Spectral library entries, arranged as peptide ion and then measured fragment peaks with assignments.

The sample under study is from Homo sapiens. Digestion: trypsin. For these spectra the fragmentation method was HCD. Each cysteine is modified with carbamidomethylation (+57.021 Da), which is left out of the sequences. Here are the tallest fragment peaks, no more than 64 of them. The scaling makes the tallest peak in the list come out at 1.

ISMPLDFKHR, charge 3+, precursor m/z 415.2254
m=104.053 i=0.12 <M immonium>
m=110.072 i=0.05 <H immonium>
m=120.081 i=0.15 <F immonium>
m=129.102 i=0.24
m=130.086 i=0.07
m=133.086 i=0.04
m=136.076 i=0.06
m=143.082 i=0.15
m=147.113 i=0.12
m=173.129 i=0.42 <a2>
m=175.118 i=0.12 <y1>
m=183.113 i=0.03 <b2-H2O>
m=183.150 i=0.15 <internal PL-CO>
m=191.085 i=0.16 <internal SM-CO>
m=191.118 i=0.06
m=201.123 i=0.40 <b2>
m=203.121 i=0.05
m=210.621 i=0.07
m=211.144 i=0.05 <internal PL>
m=215.139 i=0.05
m=219.079 i=0.04 <internal SM>
m=229.119 i=0.07 <internal LD>
m=244.165 i=0.15
m=251.150 i=0.08
m=256.618 i=0.06
m=267.163 i=0.11
m=275.208 i=0.06
m=294.175 i=0.07 <y4(2+)>
m=299.163 i=0.09
m=302.382 i=0.07
m=312.179 i=0.12 <y2>
m=326.172 i=0.10 <internal PLD>
m=329.146 i=0.05
m=336.873 i=0.07
m=351.685 i=0.03 <y5(2+)>
m=354.887 i=0.09
m=365.192 i=0.16
m=374.275 i=0.05
m=376.865 i=0.03
m=408.236 i=0.07 <y6(2+)>
m=440.273 i=0.05 <y3>
m=447.751 i=0.03 <y7-H2O(2+)>
m=448.237 i=0.03 <y7-NH3(2+)>
m=456.756 i=1.00 <y7(2+)>
m=465.768 i=0.07
m=466.267 i=0.08
m=512.229 i=0.18
m=513.225 i=0.09
m=522.276 i=0.09 <y8(2+)>
m=565.792 i=0.07 <y9(2+)>
m=587.337 i=0.14 <y4>
m=597.314 i=0.05
m=598.392 i=0.05
m=601.329 i=0.03 <internal PLDFK>
m=625.315 i=0.05
m=626.314 i=0.05
m=628.405 i=0.20
m=629.400 i=0.07
m=702.370 i=0.26 <y5>
m=703.395 i=0.09
m=720.387 i=0.03
m=815.449 i=0.15 <y6>
m=912.506 i=0.33 <y7>
m=930.519 i=0.03
Match confidence: 99%

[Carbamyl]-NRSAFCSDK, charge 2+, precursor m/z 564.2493
m=79.276 i=0.03
m=84.081 i=0.62 <K-NH3 immonium>
m=86.097 i=0.23
m=87.056 i=0.04 <N immonium>
m=88.040 i=0.11 <D immonium>
m=110.071 i=0.38
m=120.081 i=0.21 <F immonium>
m=129.102 i=1.00 <y1-H2O>
m=130.087 i=0.40 <y1-NH3>
m=133.043 i=0.13 <C(cam) immonium>
m=136.077 i=0.18
m=145.928 i=0.03
m=146.060 i=0.03
m=147.113 i=0.69 <y1>
m=157.097 i=0.03
m=173.128 i=0.05
m=226.119 i=0.12
m=233.091 i=0.05
m=244.128 i=0.03 <y2-H2O>
m=249.161 i=0.03
m=250.118 i=0.38
m=260.196 i=0.13
m=262.141 i=0.22 <y2>
m=275.210 i=0.03
m=276.170 i=0.04
m=278.113 i=0.15
m=301.865 i=0.03
m=306.145 i=0.14 <internal SAF>
m=314.157 i=0.04 <b2>
m=341.217 i=0.03
m=349.170 i=0.18 <y3>
m=357.212 i=0.06
m=363.098 i=0.03 <internal CSD>
m=374.238 i=0.03
m=391.193 i=0.04
m=401.232 i=0.03
m=422.281 i=0.04
m=472.225 i=0.20 <b4>
m=491.189 i=0.03 <b8(2+)>
m=509.201 i=0.16 <y4>
m=517.292 i=0.06
m=518.743 i=0.05
m=521.344 i=0.14
m=542.747 i=0.51
m=547.322 i=0.03
m=548.292 i=0.03
m=555.247 i=0.11 <p-H2O(2+)>
m=555.736 i=0.37 <p-NH3(2+)>
m=591.303 i=0.06 <a5>
m=592.298 i=0.03
m=615.362 i=0.04
m=619.294 i=0.39 <b5>
m=630.374 i=0.26
m=656.265 i=0.05 <y5>
m=657.257 i=0.03
m=688.313 i=0.13
m=727.301 i=0.03 <y6>
m=743.454 i=0.21
m=779.325 i=0.18 <b6>
m=814.338 i=0.05 <y7>
m=824.341 i=0.03
m=838.362 i=0.11 <a7>
m=866.351 i=0.05 <b7>
m=981.384 i=0.32 <b8>
Match confidence: 99%

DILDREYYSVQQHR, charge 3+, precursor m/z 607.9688
m=101.071 i=0.06 <Q immonium>
m=110.072 i=0.36 <H immonium>
m=120.081 i=0.06
m=129.102 i=0.16
m=136.076 i=0.32 <Y immonium>
m=147.113 i=0.09
m=157.134 i=0.08
m=175.119 i=0.22 <y1>
m=187.144 i=0.06
m=195.077 i=0.06
m=201.124 i=0.51 <a2>
m=209.967 i=0.09
m=225.098 i=0.18
m=229.117 i=0.11 <b2>
m=259.075 i=0.16
m=276.100 i=0.09
m=285.156 i=0.14
m=287.143 i=0.14
m=299.670 i=0.05
m=312.177 i=0.06 <y2>
m=325.186 i=0.06
m=344.163 i=0.11
m=372.155 i=0.08
m=414.240 i=0.23
m=440.239 i=0.12 <y3>
m=444.728 i=0.08
m=445.233 i=0.09
m=470.784 i=0.06
m=527.229 i=0.11
m=545.241 i=0.06
m=567.327 i=0.09
m=568.296 i=0.27 <y4>
m=598.330 i=1.00
m=598.818 i=0.28
m=601.957 i=0.05 <p-H2O(3+)>
m=602.299 i=0.05 <p-NH3(3+)>
m=617.334 i=0.06
m=667.362 i=0.08 <y5>
m=669.368 i=0.14
m=683.339 i=0.06 <y10(2+)>
m=740.848 i=0.13 <y11(2+)>
m=741.364 i=0.10
m=754.392 i=0.26 <y6>
m=756.399 i=0.15
m=757.415 i=0.08
m=788.882 i=0.09 <y12-NH3(2+)>
m=797.392 i=0.48 <y12(2+)>
m=818.414 i=0.06
m=818.925 i=0.08
m=827.475 i=0.39
m=842.470 i=0.06
m=853.437 i=0.06
m=870.437 i=0.08
m=888.444 i=0.06
m=905.440 i=0.13 <b7>
m=910.440 i=0.07
m=927.462 i=0.13
m=940.567 i=0.10
m=989.537 i=0.12
m=1068.505 i=0.06 <b8>
m=1076.569 i=0.10
m=1077.580 i=0.11
m=1137.520 i=0.05 <b9-H2O>
m=1155.528 i=0.09 <b9>
Match confidence: 99%